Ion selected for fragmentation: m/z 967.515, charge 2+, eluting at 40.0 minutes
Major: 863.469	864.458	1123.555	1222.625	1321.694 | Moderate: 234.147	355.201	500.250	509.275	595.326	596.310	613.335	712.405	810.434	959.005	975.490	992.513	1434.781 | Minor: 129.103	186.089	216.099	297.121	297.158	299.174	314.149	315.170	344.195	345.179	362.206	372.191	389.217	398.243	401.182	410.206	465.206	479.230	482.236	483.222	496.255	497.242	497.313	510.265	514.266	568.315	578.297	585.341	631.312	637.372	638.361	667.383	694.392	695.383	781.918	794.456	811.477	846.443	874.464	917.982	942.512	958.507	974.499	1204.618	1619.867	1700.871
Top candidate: VSQGQLVVMQ[Deamidated]PEKFQSK - high
Modifications: deamidation on Q10
Bond coverage: 14 of 16
Organism: Homo sapiens
Neutral mass: 1933.015 Da
Matched peaks: 129.103 [y1-H2O] | 186.089 [int(QG)] | 216.099 [int(SQ)] | 234.147 [y2] | 297.158 [b3-H2O] | 299.174 [int(GQL)] | 314.149 [int(QGQ)] | 315.170 [b3] | 344.195 [y3-H2O] | 345.179 [y3-NH3] | 355.201 [int(PEK)] | 362.206 [y3] | 372.191 [b4] | 398.243 [int(GQLV)] | 401.182 [int(SQGQ)] | 482.236 [b5-H2O] | 483.222 [b5-NH3] | 500.250 [b5] | 509.275 [y4] | 585.341 [a6] | 595.326 [b6-H2O] | 596.310 [b6-NH3] | 613.335 [b6] | 637.372 [y5] | 694.392 [b7-H2O] | 695.383 [b7-NH3] | 712.405 [b7] | 781.918 [y13++] | 810.434 [y14++] | 811.477 [b8] | 846.443 [y7-NH3] | 863.469 [y7] | 874.464 [y15++] | 917.982 [y16++] | 942.512 [b9] | 958.507 [p-H2O++] | 959.005 [p-NH3++] | 974.499 [y8-H2O] | 975.490 [y8-NH3] | 992.513 [y8] | 1123.555 [y9] | 1204.618 [y10-H2O] | 1222.625 [y10] | 1321.694 [y11] | 1434.781 [y12] | 1619.867 [y14] | 1700.871 [b15]

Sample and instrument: Species: Homo sapiens. The protease used was trypsin. Fragmented using HCD.